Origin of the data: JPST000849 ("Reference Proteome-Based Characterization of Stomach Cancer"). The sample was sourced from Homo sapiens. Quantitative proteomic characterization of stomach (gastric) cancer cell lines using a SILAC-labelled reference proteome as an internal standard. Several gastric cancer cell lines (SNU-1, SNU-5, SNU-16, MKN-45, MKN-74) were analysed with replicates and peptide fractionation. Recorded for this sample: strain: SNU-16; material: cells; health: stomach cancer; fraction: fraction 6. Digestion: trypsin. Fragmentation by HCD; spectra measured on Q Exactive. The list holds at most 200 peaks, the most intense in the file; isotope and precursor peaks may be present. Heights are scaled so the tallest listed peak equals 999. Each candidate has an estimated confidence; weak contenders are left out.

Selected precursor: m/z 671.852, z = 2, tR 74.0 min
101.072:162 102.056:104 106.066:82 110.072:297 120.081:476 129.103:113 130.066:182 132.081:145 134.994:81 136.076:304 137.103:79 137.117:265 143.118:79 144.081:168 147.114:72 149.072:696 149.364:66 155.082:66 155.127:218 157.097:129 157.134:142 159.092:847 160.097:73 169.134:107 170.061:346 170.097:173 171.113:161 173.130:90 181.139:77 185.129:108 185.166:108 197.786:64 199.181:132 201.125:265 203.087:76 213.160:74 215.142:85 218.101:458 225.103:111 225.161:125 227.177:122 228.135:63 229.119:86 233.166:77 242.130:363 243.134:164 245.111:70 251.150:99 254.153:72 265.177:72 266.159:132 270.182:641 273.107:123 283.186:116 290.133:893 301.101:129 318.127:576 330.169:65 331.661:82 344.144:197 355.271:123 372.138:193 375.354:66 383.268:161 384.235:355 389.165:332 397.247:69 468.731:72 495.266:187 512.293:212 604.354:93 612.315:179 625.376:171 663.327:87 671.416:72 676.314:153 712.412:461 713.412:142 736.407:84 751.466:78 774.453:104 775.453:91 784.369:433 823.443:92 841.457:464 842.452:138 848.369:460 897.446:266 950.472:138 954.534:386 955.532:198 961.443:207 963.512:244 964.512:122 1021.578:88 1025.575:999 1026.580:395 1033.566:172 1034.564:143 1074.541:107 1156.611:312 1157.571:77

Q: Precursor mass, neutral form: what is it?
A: 1341.689 Da, the result of (m/z minus 1.00728) times 2.

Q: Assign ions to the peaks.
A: y1 = 155.127 | y2 = 283.186 | y3 = 384.235 | y4 = 512.293 | y5 = 625.376 | y6 = 712.412 | y7 = 841.457 | y8 = 954.534 | y9 = 1025.575 | y10 = 1156.611 | b2 = 318.127 | b3 = 389.165 | y1-H2O = 137.117 | y2-H2O = 265.177 | y2-NH3 = 266.159 | y4-NH3 = 495.266 | y7-H2O = 823.443 | a2 = 290.133 | LES internal = 330.169 | Q immonium = 101.072 | E immonium = 102.056 | W immonium = 159.092 | W immonium 13C = 160.097 | y6 13C = 713.412 | y8 13C = 955.532 | y9 13C = 1026.580

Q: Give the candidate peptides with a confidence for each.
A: WMALESLQTQK(+8) 99%

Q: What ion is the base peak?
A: The identity of the m/z 1025.575 peak is y9: the last 9 residues (ALESLQTQK), charge 1+.

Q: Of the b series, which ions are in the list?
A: b2 and b3.

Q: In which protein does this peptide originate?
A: Hepatocyte growth factor receptor (MET, P08581), residues 1249 to 1259.